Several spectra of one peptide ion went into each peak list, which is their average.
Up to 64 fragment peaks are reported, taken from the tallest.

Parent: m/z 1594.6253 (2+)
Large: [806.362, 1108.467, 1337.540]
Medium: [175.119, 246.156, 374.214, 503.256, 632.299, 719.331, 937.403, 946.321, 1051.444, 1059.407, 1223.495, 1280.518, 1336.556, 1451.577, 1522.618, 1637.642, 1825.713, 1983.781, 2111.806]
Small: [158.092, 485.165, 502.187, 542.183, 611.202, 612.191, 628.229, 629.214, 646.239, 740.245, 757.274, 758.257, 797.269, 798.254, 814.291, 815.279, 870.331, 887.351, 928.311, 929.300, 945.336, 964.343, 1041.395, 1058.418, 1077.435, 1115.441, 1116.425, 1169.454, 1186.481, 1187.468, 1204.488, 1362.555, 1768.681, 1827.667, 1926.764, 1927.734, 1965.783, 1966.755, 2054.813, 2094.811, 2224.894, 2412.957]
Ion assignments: {"y1+": 175.119, "y2+": 246.156, "y3+": 374.214, "y4+": 503.256, "y5+": 632.299, "y6+": 719.331, "y7+": 806.362, "y8+": 937.403, "y9+": 1051.444, "y10+": 1108.467, "y11+": 1223.495, "y12+": 1280.518, "y13+": 1337.540, "y14+": 1451.577, "y15+": 1522.618, "y16+": 1637.642, "y17+": 1768.681, "y18+": 1825.713, "y19+": 1926.764, "y20+": 1983.781, "y21+": 2054.813, "y1-NH3+": 158.092, "y20-NH3+": 1966.755, "y22-NH3+": 2094.811, "b5-H2O+": 485.165, "b6-H2O+": 542.183, "b7-H2O+": 629.214, "b8-H2O+": 758.257, "b9-H2O+": 815.279, "b10-H2O+": 946.321, "b11-H2O+": 1059.407, "b12-H2O+": 1116.425, "b13-H2O+": 1187.468}
Leading candidate: N[Deamidated]ASNDGSEGMLGAGTGMDANGGN[Deamidated]GNMSSEEQAR (probable)
Modifications: deamidation on N1 and deamidation on N23 | Molecular formula: C119H190N40O57S3 | Theoretical neutral mass: 3187.2361 Da | Intensity explained: 73% | Source protein: Peptidoglycan-associated lipoprotein (pal, P0A912) | Position in protein: 27-59 | Taxon: Escherichia coli | Stretches of unproven order: N1-G12

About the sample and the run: Organism of origin: Escherichia coli. The fragmentation method was HCD.